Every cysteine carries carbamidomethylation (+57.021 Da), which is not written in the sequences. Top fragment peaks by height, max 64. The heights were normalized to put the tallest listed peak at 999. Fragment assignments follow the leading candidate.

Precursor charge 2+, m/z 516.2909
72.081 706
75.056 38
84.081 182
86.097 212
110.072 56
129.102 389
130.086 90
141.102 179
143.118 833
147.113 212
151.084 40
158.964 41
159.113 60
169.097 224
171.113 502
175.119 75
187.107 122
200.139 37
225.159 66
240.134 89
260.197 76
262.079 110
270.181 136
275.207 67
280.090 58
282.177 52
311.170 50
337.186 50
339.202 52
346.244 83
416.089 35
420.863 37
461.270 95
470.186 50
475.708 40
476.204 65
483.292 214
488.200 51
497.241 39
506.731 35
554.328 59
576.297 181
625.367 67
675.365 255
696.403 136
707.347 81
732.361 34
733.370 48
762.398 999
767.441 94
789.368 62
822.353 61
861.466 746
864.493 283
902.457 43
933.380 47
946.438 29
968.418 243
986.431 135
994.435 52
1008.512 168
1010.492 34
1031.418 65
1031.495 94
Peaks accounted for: 147.113 is y1, 275.207 is y2, 346.244 is y3, 461.270 is y4, 576.297 is y5, 675.365 is y6, 762.398 is y7, 861.466 is y8, 171.113 is b2, 270.181 is b3, 129.102 is y1-H2O, 130.086 is y1-NH3, 339.202 is b4-H2O, 143.118 is a2, 159.113 is internal VS-CO, 169.097 is internal VS-H2O, 187.107 is internal VS, 200.139 is internal AK, 72.081 is imm(V), 84.081 is imm(K-NH3), 86.097 is imm(L/I)
Best candidate: GIVSVDDAKK
Posterior probability: 99%
Modifications: none
Elemental formula: C44H78N12O16
Theoretical neutral mass: 1030.5659 Da
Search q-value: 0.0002
Observed mass: 1030.567 Da
Residues the ladder does not order: G1-I2

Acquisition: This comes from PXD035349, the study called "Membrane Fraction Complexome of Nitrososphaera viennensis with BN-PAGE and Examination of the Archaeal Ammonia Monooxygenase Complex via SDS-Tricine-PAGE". The sample was sourced from Nitrososphaera viennensis EN76. The sample: strain: EN76; material: membrane fraction; medium: freshwater medium with ammonium chloride and pyruvate; setting: continuous bioreactor culture; extract: n-dodecyl-beta-D-maltoside solubilised membrane proteins, gel bands. The sample was digested using trypsin. The mass spectrometer was Q Exactive HF. Peaks come from MaxQuant's processed lists, in which most multiply charged fragments are given as 1+.